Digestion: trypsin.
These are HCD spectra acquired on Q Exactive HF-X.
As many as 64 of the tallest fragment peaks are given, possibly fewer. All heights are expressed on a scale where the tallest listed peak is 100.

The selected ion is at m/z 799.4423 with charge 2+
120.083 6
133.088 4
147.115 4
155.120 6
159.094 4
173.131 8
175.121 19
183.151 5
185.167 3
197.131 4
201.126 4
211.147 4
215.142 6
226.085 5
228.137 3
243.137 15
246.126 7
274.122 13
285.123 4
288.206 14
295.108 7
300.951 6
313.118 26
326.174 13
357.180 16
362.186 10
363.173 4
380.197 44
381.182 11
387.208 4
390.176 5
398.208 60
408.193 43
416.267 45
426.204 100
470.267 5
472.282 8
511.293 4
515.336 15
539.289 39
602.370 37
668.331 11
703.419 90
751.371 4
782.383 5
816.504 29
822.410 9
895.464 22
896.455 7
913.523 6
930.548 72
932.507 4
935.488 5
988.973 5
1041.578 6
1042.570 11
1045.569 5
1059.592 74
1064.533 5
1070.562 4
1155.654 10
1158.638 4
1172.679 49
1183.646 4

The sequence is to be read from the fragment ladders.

The 2+ precursor ion, m/z 799.4423, has neutral mass 1596.870 Da.

We read the y series from the C-terminus, starting from water plus a proton (19.018):
y1 175.121: +156.103 = R
y2 288.206: +113.085 = L/I
y3 416.267: +128.061 = Q
y4 515.336: +99.069 = V
y5 602.370: +87.034 = S
y6 703.419: +101.049 = T
y7 816.504: +113.085 = L/I
y8 930.548: +114.044 = N
y9 1059.592: +129.044 = E
y10 1172.679: +113.087 = L/I
Delta mass, final y ion to intact peptide (MH+): 425.20 = unidentified residues

b series | from N-terminus | start H+ (1.007):
b? 226.085: +225.078 = unidentified residues
b? 313.118: +87.033 = S
b? 426.204: +113.086 = L/I
b? 539.289: +113.085 = L/I
b? 668.331: +129.042 = E
b? 782.383: +114.052 = N
b? 895.464: +113.081 = L/I

The steps fix [gap 225.078]SLLENLTSVQLR, where a mass stands for residues that they leave open. L is written for L/I.

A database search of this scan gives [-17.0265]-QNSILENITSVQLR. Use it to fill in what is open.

225.078: [-17.0265]-QN, 225.075 by calculation
The whole peptide comes to 1596.847 Da, against 1596.870 measured.

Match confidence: firm
Marked peaks:
y1	175.121
y2	288.206
y3	416.267
y4	515.336
y5	602.370
y6	703.419
y7	816.504
y8	930.548
y9	1059.592
y10	1172.679
b2	226.085
b3	313.118
b4	426.204
b5	539.289
b6	668.331
b7	782.383
b8	895.464
y8-17	913.523
y9-18	1041.578
y9-17	1042.570
y10-17	1155.654
b3-18	295.108
b4-18	408.193
a3	285.123
a4	398.208
a5	511.293
int. SI-28	173.131
int. IT-18	197.131
int. SI	201.126
int. IT	215.142
int. NI	228.137
int. LE	243.137
int. LEN	357.180
int. ILEN	470.267